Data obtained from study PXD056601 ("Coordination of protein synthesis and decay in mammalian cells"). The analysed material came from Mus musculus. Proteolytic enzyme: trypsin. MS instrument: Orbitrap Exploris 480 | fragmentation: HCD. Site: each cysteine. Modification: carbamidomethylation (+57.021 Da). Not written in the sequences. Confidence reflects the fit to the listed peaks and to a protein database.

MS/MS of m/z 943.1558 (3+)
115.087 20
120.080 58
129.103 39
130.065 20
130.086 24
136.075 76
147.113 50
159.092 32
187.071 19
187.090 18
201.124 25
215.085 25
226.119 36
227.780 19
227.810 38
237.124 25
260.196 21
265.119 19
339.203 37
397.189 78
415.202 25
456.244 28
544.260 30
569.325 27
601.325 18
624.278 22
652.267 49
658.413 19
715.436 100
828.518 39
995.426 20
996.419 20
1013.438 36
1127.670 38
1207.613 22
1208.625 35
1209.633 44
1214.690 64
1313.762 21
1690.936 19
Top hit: TYSNWPTYPQLYVSGELIGGLDIIK - probable
Chemical formula: C133H199N29O39
Matched intensity: 59%
From protein: Glutaredoxin-3 (Glrx3, Q9CQM9)
Organism: Mus musculus
Measured neutral mass: 2826.446 Da
Matched peaks: {"y7": 715.44, "imm(Y)": 136.08, "y12": 1214.69, "y1": 147.11, "b5": 652.27, "y1-H2O": 129.10, "y8": 828.52, "y11": 1127.67, "int. PQL": 339.20, "b8": 1013.44, "int. PQ": 226.12, "imm(W)": 159.09, "a2": 237.12, "y1-NH3": 130.09, "a5": 624.28, "y2": 260.20, "y13": 1313.76, "b8-NH3": 996.42, "b8-H2O": 995.43, "y6": 658.41, "b2": 265.12, "int. GE": 187.07}